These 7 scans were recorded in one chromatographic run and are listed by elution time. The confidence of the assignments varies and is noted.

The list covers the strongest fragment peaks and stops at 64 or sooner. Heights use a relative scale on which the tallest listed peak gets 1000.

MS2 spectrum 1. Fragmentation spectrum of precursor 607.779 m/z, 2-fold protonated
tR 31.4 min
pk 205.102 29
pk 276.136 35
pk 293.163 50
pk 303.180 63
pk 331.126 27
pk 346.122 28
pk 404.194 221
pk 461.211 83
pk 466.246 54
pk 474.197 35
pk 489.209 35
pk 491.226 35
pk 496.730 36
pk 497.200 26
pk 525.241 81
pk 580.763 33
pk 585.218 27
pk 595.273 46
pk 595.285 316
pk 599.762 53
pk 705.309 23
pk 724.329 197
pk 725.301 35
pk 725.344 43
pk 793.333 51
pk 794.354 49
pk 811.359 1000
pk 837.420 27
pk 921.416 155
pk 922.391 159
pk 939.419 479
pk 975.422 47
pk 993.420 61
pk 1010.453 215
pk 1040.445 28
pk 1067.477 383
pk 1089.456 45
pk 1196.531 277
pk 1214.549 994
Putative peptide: FGAQSEEYQR (0.99)
PTMs: none
Bonds covered: 8 of 9
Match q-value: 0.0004
Explained peaks:
pk 205.102 29 = unknown
pk 276.136 35 = b3
pk 293.163 50 = unknown
pk 303.180 63 = y2
pk 331.126 27 = unknown
pk 346.122 28 = unknown
pk 404.194 221 = b4
pk 461.211 83 = y7-H2O++
pk 466.246 54 = y3
pk 474.197 35 = b5-NH3
pk 489.209 35 = unknown
pk 491.226 35 = b5
pk 496.730 36 = y8-H2O++
pk 497.200 26 = unknown
pk 525.241 81 = y9-H2O++
pk 580.763 33 = unknown
pk 585.218 27 = unknown
pk 595.273 46 = unknown
pk 595.285 316 = y4
pk 599.762 53 = unknown
pk 705.309 23 = unknown
pk 724.329 197 = y5
pk 725.301 35 = unknown
pk 725.344 43 = unknown
pk 793.333 51 = unknown
pk 794.354 49 = unknown
pk 811.359 1000 = y6
pk 837.420 27 = unknown
pk 921.416 155 = y7-H2O
pk 922.391 159 = y7-NH3
pk 939.419 479 = y7
pk 975.422 47 = unknown
pk 993.420 61 = unknown
pk 1010.453 215 = y8
pk 1040.445 28 = unknown
pk 1067.477 383 = y9
pk 1089.456 45 = unknown
pk 1196.531 277 = unknown
pk 1214.549 994 = p

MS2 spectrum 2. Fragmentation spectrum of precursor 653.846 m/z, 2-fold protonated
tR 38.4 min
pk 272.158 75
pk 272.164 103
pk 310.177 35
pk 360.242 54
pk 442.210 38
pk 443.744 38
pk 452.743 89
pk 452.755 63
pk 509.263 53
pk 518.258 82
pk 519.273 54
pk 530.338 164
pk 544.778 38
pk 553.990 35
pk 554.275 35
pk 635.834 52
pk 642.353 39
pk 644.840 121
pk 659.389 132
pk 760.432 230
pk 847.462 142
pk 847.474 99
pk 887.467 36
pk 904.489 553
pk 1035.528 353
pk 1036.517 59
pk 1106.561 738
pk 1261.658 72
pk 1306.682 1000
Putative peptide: SIAMGSTEGLK(+57.02)R (0.70)
Explained peaks:
pk 272.158 75 = b3
pk 272.164 103 = unknown
pk 310.177 35 = unknown
pk 360.242 54 = y2
pk 442.210 38 = b5-H2O
pk 443.744 38 = y8-H2O++
pk 452.743 89 = y8++
pk 452.755 63 = unknown
pk 509.263 53 = y9-H2O++
pk 518.258 82 = y9++
pk 519.273 54 = unknown
pk 530.338 164 = y4
pk 544.778 38 = y10-H2O++
pk 553.990 35 = unknown
pk 554.275 35 = unknown
pk 635.834 52 = unknown
pk 642.353 39 = y5-NH3
pk 644.840 121 = p-H2O++
pk 659.389 132 = y5
pk 760.432 230 = y6
pk 847.462 142 = y7
pk 847.474 99 = unknown
pk 887.467 36 = y8-NH3
pk 904.489 553 = y8
pk 1035.528 353 = y9
pk 1036.517 59 = unknown
pk 1106.561 738 = y10
pk 1261.658 72 = unknown
pk 1306.682 1000 = p

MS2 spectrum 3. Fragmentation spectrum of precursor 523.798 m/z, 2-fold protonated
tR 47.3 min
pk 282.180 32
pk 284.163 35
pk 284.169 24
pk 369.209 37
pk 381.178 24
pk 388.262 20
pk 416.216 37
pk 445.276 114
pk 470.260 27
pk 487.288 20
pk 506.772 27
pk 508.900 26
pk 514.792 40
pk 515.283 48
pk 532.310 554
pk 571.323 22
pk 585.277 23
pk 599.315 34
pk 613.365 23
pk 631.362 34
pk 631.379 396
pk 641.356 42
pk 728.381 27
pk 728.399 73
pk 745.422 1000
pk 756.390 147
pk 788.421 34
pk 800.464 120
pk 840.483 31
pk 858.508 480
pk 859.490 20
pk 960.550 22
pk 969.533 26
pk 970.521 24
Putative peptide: STINVSGLGAK (0.99)
PTMs: none
Bonds covered: 5 of 10
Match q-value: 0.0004
Explained peaks:
pk 282.180 32 = unknown
pk 284.163 35 = b3-H2O
pk 284.169 24 = unknown
pk 369.209 37 = unknown
pk 381.178 24 = unknown
pk 388.262 20 = unknown
pk 416.216 37 = b4
pk 445.276 114 = y5
pk 470.260 27 = unknown
pk 487.288 20 = a5
pk 506.772 27 = unknown
pk 508.900 26 = unknown
pk 514.792 40 = p-H2O++
pk 515.283 48 = b5
pk 532.310 554 = y6
pk 571.323 22 = unknown
pk 585.277 23 = unknown
pk 599.315 34 = unknown
pk 613.365 23 = y7-H2O
pk 631.362 34 = unknown
pk 631.379 396 = y7
pk 641.356 42 = unknown
pk 728.381 27 = unknown
pk 728.399 73 = y8-NH3
pk 745.422 1000 = y8
pk 756.390 147 = unknown
pk 788.421 34 = unknown
pk 800.464 120 = unknown
pk 840.483 31 = unknown
pk 858.508 480 = y9
pk 859.490 20 = unknown
pk 960.550 22 = unknown
pk 969.533 26 = unknown
pk 970.521 24 = unknown

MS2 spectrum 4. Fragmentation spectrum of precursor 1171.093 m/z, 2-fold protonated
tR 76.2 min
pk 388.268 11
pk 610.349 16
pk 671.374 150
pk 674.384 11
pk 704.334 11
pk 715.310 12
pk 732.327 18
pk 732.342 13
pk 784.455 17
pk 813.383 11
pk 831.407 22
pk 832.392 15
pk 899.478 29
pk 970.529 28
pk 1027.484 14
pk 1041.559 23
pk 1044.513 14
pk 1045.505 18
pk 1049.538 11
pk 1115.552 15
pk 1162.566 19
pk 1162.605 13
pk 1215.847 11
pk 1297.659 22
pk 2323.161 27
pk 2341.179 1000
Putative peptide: GWSTSNVVNVAGQAADLPDAAVAK (0.90)
PTMs: none
Bonds covered: 10 of 23
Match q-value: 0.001
Explained peaks:
pk 388.268 11 = unknown
pk 610.349 16 = unknown
pk 671.374 150 = y7
pk 674.384 11 = unknown
pk 704.334 11 = a7
pk 715.310 12 = b7-NH3
pk 732.327 18 = b7
pk 732.342 13 = unknown
pk 784.455 17 = y8
pk 813.383 11 = b8-H2O
pk 831.407 22 = b8
pk 832.392 15 = unknown
pk 899.478 29 = y9
pk 970.529 28 = y10
pk 1027.484 14 = b10-NH3
pk 1041.559 23 = y11
pk 1044.513 14 = b10
pk 1045.505 18 = unknown
pk 1049.538 11 = y22++
pk 1115.552 15 = b11
pk 1162.566 19 = p-NH3++
pk 1162.605 13 = unknown
pk 1215.847 11 = unknown
pk 1297.659 22 = y14
pk 2323.161 27 = unknown
pk 2341.179 1000 = p

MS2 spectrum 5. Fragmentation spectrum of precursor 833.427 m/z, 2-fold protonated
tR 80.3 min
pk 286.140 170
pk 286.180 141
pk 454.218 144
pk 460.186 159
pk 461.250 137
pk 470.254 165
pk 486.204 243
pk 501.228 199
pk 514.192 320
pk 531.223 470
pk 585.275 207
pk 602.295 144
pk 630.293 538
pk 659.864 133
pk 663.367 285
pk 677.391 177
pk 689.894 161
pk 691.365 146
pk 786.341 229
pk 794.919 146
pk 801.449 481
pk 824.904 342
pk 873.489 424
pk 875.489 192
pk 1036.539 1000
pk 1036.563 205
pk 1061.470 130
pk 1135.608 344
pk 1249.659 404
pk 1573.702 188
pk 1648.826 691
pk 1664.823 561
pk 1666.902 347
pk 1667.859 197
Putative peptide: AVDMNVYANEIWLK (0.90)
PTMs: none
Bonds covered: 5 of 13
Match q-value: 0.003
Explained peaks:
pk 286.140 170 = b3
pk 286.180 141 = unknown
pk 454.218 144 = unknown
pk 460.186 159 = int VDMN
pk 461.250 137 = unknown
pk 470.254 165 = unknown
pk 486.204 243 = unknown
pk 501.228 199 = unknown
pk 514.192 320 = b5-NH3
pk 531.223 470 = b5
pk 585.275 207 = unknown
pk 602.295 144 = a6
pk 630.293 538 = b6
pk 659.864 133 = unknown
pk 663.367 285 = unknown
pk 677.391 177 = unknown
pk 689.894 161 = unknown
pk 691.365 146 = unknown
pk 786.341 229 = unknown
pk 794.919 146 = unknown
pk 801.449 481 = unknown
pk 824.904 342 = p-NH3++
pk 873.489 424 = y7
pk 875.489 192 = unknown
pk 1036.539 1000 = y8
pk 1036.563 205 = unknown
pk 1061.470 130 = unknown
pk 1135.608 344 = y9
pk 1249.659 404 = y10
pk 1573.702 188 = unknown
pk 1648.826 691 = unknown
pk 1664.823 561 = unknown
pk 1666.902 347 = unknown
pk 1667.859 197 = unknown

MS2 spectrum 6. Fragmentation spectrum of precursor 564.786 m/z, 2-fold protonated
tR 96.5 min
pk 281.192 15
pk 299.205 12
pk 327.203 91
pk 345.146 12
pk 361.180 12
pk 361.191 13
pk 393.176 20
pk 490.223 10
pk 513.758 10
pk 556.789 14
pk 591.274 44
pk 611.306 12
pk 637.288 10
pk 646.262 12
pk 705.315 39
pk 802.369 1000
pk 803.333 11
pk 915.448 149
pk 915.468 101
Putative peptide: NVIPNTEGER (0.99)
PTMs: none
Bonds covered: 6 of 9
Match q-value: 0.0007
Explained peaks:
pk 281.192 15 = unknown
pk 299.205 12 = a3
pk 327.203 91 = b3
pk 345.146 12 = unknown
pk 361.180 12 = y3
pk 361.191 13 = unknown
pk 393.176 20 = y7-NH3++
pk 490.223 10 = y4
pk 513.758 10 = unknown
pk 556.789 14 = unknown
pk 591.274 44 = y5
pk 611.306 12 = unknown
pk 637.288 10 = unknown
pk 646.262 12 = unknown
pk 705.315 39 = y6
pk 802.369 1000 = y7
pk 803.333 11 = unknown
pk 915.448 149 = y8
pk 915.468 101 = unknown

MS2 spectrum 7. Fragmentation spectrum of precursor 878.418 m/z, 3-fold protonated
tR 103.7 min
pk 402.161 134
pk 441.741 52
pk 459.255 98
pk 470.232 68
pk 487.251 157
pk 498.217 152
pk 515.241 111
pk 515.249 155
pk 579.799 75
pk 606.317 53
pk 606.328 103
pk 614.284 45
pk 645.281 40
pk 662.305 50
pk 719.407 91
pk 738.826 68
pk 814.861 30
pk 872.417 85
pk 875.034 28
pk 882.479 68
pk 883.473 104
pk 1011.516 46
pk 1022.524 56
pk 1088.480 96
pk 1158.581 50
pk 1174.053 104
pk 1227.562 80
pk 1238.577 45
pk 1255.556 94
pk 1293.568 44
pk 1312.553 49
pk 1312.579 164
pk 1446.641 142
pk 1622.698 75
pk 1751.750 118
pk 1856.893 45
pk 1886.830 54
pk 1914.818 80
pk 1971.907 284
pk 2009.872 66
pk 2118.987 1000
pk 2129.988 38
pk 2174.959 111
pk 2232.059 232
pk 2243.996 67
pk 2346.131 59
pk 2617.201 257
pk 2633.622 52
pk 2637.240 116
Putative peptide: TGENIFDVNSGVGYFEYIFSPQK, carrying a sodium ion in place of a proton (+21.982 Da) at an undetermined site (0.90)
Explained peaks:
pk 402.161 134 = b4
pk 441.741 52 = y7++
pk 459.255 98 = y4
pk 470.232 68 = unknown
pk 487.251 157 = a5
pk 498.217 152 = b5-NH3
pk 515.241 111 = unknown
pk 515.249 155 = b5
pk 579.799 75 = y9++
pk 606.317 53 = unknown
pk 606.328 103 = y5
pk 614.284 45 = unknown
pk 645.281 40 = b6-NH3
pk 662.305 50 = b6
pk 719.407 91 = y6
pk 738.826 68 = unknown
pk 814.861 30 = unknown
pk 872.417 85 = p-H2O+++
pk 875.034 28 = unknown
pk 882.479 68 = y7
pk 883.473 104 = unknown
pk 1011.516 46 = y8
pk 1022.524 56 = unknown
pk 1088.480 96 = unknown
pk 1158.581 50 = y9
pk 1174.053 104 = unknown
pk 1227.562 80 = a12
pk 1238.577 45 = unknown
pk 1255.556 94 = b12
pk 1293.568 44 = unknown
pk 1312.553 49 = unknown
pk 1312.579 164 = b13
pk 1446.641 142 = unknown
pk 1622.698 75 = b15
pk 1751.750 118 = b16
pk 1856.893 45 = unknown
pk 1886.830 54 = a17
pk 1914.818 80 = b17
pk 1971.907 284 = y17
pk 2009.872 66 = b18-H2O
pk 2118.987 1000 = y18
pk 2129.988 38 = unknown
pk 2174.959 111 = b19
pk 2232.059 232 = y19
pk 2243.996 67 = b20-H2O
pk 2346.131 59 = y20
pk 2617.201 257 = unknown
pk 2633.622 52 = unknown
pk 2637.240 116 = unknown

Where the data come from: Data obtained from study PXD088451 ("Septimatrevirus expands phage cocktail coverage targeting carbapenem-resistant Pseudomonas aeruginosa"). Proteins extracted in SDT buffer at 95°C, FASP digestion with trypsin, peptides extracted with formic acid/acetonitrile into PEG-preloaded vials; nanoLC (RSLC, 2-column, 108 min) DDA on timsTOF HT. enzyme=trypsin. Instrument: timsTOF HT.